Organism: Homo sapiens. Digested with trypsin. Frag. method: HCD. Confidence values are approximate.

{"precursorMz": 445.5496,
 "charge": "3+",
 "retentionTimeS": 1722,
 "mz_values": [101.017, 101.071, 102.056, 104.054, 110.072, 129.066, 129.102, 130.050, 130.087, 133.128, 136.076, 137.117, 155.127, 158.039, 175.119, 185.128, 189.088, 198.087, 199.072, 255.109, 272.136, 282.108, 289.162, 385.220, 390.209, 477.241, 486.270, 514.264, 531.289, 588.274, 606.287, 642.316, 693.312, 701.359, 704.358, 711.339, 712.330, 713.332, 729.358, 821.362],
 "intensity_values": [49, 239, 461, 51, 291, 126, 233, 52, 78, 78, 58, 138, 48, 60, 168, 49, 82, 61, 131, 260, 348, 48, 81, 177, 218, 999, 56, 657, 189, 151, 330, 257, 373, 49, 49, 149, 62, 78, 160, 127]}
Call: DRLEQSESTNR
Estimated confidence: near certain
Could also be: nothing close
PTMs: none
Elemental formula: C51H87N19O23
Calculated mass: 1333.6222 Da
Intensity explained: 73%
Cleavages seen: 9 of 10
Protein: Outer dense fiber protein 2 (ODF2, Q5BJF6)
Neutral mass: 1333.627 Da
Order not fixed by the main ion series: D1-R2
Interpreted peaks:
immonium Q	101.071
immonium E	102.056
y1	175.119
internal ST	189.088
b2-NH3	255.109
b2	272.136
y2	289.162
b3	385.220
y3	390.209
y4	477.241
a4	486.270
b4	514.264
y5-H2O	588.274
y5	606.287
b5	642.316
y6	693.312
a6	701.359
b6-H2O	711.339
b6-NH3	712.330
b6	729.358